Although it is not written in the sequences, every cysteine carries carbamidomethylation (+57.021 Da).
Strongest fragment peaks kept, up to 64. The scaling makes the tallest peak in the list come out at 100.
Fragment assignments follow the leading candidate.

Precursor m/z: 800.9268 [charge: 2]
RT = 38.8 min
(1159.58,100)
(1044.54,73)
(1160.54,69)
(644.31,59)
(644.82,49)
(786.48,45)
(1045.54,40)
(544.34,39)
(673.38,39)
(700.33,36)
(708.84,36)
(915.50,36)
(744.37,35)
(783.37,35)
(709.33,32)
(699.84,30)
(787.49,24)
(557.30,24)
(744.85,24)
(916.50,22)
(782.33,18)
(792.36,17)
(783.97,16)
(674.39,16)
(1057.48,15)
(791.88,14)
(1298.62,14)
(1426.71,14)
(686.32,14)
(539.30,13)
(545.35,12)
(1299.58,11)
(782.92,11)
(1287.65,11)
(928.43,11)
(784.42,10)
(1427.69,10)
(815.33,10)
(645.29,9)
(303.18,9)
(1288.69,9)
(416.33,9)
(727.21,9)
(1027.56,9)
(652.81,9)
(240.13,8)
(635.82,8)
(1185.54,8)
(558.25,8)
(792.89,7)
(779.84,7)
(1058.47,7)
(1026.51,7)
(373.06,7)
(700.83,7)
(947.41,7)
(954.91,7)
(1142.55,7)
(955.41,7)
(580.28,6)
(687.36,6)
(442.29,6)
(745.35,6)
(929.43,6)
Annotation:
y9: 1159.58
y8: 1044.54
y9 M+1: 1160.54
y10++: 644.31
y6: 786.48
y8 M+1: 1045.54
y4: 544.34
y5: 673.38
y11++: 708.84
y7: 915.50
y12++: 744.37
y11-H2O++: 699.84
y6 M+1: 787.49
b5: 557.30
y7 M+1: 916.50
y5 M+1: 674.39
b9: 1057.48
precursor-H2O++: 791.88
b11: 1298.62
b12: 1426.71
b6: 686.32
b5-H2O: 539.30
y4 M+1: 545.35
b11 M+1: 1299.58
y10: 1287.65
b8: 928.43
b12 M+1: 1427.69
b7: 815.33
y2: 303.18
y10 M+1: 1288.69
y3: 416.33
y8-NH3: 1027.56
b10: 1185.54
b5 M+1: 558.25
b9 M+1: 1058.47
y8-H2O: 1026.51
y9-NH3: 1142.55
y9++: 580.28
b6 M+1: 687.36
b4: 442.29
b8 M+1: 929.43
Putative peptide: IAEKDEEIEQLKR
Est. probability: 0.50
Other candidates: LAEKDEEIEQIKR (confidence 0.50)
I/L variants: identical fragment masses.
Precursor neutral mass: 1599.839 Da

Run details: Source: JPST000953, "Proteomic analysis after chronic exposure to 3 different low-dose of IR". Sample conditions: organism: Oryzias latipes; material: whole body. Digestion of the proteins employed trypsin. MS2 resolution: low (0.5 m/z tolerance).